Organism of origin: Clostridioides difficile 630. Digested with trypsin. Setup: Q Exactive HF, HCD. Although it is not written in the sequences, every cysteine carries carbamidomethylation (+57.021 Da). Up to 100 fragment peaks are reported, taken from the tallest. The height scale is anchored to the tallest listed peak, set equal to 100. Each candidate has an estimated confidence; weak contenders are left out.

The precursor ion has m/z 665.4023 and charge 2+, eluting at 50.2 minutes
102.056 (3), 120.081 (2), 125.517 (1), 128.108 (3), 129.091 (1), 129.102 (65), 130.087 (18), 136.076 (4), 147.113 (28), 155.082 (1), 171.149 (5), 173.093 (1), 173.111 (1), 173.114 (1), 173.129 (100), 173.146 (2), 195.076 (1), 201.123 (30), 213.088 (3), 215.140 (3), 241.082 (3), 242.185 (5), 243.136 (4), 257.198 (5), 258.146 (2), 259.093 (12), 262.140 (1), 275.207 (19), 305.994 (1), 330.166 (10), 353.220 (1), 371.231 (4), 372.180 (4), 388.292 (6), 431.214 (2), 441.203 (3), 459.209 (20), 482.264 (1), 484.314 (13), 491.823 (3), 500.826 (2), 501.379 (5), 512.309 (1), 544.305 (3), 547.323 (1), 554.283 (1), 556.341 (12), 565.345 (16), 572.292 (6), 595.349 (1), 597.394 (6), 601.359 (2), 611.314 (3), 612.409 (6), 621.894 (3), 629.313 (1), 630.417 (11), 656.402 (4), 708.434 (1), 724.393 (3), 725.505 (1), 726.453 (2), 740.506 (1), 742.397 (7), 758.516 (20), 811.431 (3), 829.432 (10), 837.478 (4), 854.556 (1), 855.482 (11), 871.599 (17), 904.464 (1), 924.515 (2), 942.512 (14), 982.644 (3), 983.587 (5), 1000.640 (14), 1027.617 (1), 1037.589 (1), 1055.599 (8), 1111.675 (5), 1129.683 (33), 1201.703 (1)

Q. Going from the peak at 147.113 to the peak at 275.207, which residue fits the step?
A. Observed 128.094, residue mass 128.095, matched to lysine (K).

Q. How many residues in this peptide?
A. 11 residues.

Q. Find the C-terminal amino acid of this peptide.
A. Lysine, written K.

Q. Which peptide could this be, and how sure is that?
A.
1. SIEEIKELIKK | confident, 99%

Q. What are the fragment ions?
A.
imm. E: 102.06
y1-H2O: 129.10
y1-NH3: 130.09
y1: 147.11
a2: 173.13
b2: 201.12
IE-CO internal: 215.14
EE-H2O internal: 241.08
IK internal: 242.19
IE internal: 243.14
y2-H2O: 257.20
KE internal: 258.15
EE internal: 259.09
y2: 275.21
b3: 330.17
EIK-H2O internal: 353.22
EIK internal: 371.23
y3: 388.29
a4: 431.21
b4-H2O: 441.20
b4: 459.21
IKEL internal: 484.31
y8-H2O++: 491.82
y8++: 500.83
y4: 501.38
b5-H2O: 554.28
y9-H2O++: 556.34
y9++: 565.35
b5: 572.29
y5-H2O: 612.41
y5: 630.42
p-H2O++: 656.40
y6-H2O: 740.51
y6: 758.52
b7: 829.43
y7: 871.60
b8: 942.51
y8: 1000.64
b9-H2O: 1037.59
b9: 1055.60
y9-H2O: 1111.68
y9: 1129.68

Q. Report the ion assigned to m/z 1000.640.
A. m/z 1000.640 is identified as y8, representing the last 8 residues (EIKELIKK), charge 1+.

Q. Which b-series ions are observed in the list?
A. b2, b3, b4, b5, b7, b8 and b9.